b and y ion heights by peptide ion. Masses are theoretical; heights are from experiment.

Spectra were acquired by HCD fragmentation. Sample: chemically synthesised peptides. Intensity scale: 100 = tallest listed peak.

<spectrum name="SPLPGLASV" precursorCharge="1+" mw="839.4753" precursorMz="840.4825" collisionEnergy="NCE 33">
<productMz>185.0921 205.1183 276.1554 298.1761 389.2395 395.2289 446.2609 452.2504 543.3137 565.3344 636.3715 656.3978 723.4036</productMz>
<i>15 5 3 13 2 4 2 8 100 10 7 5 1</i>
<annotation>"b2" "y2" "y3" "b3" "y4" "b4" "y5" "b5" "y6" "b6" "b7" "y7" "b8"</annotation>
</spectrum>

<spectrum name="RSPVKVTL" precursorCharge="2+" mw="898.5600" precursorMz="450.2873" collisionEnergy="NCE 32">
<productMz>132.1019 233.1496 244.1404 284.6819 332.2180 334.2161 384.7400 440.2616 460.3130 568.3566 667.4250 768.4727</productMz>
<i>14 73 6 4 2 46 24 62 2 100 43 3</i>
<annotation>"y1" "y2" "b2" "b5^2" "y3" "b6^2" "b7^2" "b4" "y4" "b5" "b6" "b7"</annotation>
</spectrum>

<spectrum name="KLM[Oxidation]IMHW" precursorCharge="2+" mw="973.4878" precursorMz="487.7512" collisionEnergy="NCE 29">
<productMz>205.0972 242.1863 342.1561 385.7062 389.2217 423.7037 473.1966 502.3058 586.2806 633.3463 733.3160 770.4052 846.4001</productMz>
<i>100 16 96 92 12 8 28 16 24 80 60 92 56</i>
<annotation>"y1" "b2" "y2" "b6^2" "b3" "y6^2" "y3" "b4" "y4" "b5" "y5" "b6" "y6"</annotation>
</spectrum>

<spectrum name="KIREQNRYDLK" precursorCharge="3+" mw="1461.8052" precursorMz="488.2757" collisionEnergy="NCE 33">
<productMz>147.1128 242.1863 260.1969 463.2700 544.8016 602.3151 611.3204 658.8571 667.8624</productMz>
<i>14 3 19 2 1 100 3 6 11</i>
<annotation>"y1" "b2" "y2" "b7^2" "b8^2" "b9^2" "y9^2" "b10^2" "y10^2"</annotation>
</spectrum>

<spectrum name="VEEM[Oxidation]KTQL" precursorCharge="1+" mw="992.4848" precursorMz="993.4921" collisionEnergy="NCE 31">
<productMz>229.1183 358.1609 489.3031 505.1963 633.2913 636.3385 734.3389 765.3811 862.3975</productMz>
<i>39 72 72 73 69 31 100 23 48</i>
<annotation>"b2" "b3" "y4" "b4" "b5" "y5" "b6" "y6" "b7"</annotation>
</spectrum>

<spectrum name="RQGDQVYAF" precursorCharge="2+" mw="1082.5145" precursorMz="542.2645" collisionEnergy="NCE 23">
<productMz>166.0863 237.1234 293.1406 342.6748 400.1867 424.2065 457.2154 459.7250 585.2739 684.3423 847.4057 918.4428</productMz>
<i>44 66 2 12 16 42 3 44 10 82 100 47</i>
<annotation>"y1" "y2" "b5^2" "b6^2" "y3" "b7^2" "b4" "b8^2" "b5" "b6" "b7" "b8"</annotation>
</spectrum>